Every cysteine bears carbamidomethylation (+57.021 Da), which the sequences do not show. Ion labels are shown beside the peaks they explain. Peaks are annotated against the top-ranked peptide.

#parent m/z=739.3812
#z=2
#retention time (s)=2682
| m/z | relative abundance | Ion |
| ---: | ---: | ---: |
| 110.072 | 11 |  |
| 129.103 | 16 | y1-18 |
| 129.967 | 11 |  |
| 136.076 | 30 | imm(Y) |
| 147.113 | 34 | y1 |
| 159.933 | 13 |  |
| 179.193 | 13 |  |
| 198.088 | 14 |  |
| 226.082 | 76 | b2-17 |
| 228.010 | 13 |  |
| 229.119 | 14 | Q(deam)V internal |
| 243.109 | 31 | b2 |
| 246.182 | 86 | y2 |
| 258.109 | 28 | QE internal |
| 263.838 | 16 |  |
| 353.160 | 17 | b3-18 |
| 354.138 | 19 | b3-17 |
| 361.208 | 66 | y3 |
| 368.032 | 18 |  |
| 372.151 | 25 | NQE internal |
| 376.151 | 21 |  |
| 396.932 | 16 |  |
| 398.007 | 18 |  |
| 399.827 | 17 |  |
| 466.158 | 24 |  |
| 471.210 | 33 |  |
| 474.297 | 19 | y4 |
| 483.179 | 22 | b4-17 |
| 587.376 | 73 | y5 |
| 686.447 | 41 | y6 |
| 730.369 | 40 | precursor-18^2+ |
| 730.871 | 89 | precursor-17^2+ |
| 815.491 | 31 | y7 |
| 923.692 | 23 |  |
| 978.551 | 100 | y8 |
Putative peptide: QNQEYQ(deam)VLLDVK
Est. probability: 99%
Alternative assignments: none found
Mods: deamidation on Q6
Molecular formula: C65H104N16O23
Monoisotopic mass: 1476.7460 Da
Precursor mass error: +1.2 ppm
Share of listed intensity explained: 77%
Order not shown by the fragments: Q1-N2, Q3-E4

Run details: The biological material was derived from Homo sapiens. Proteins were proteolysed with trypsin. Peptide fragmentation: HCD.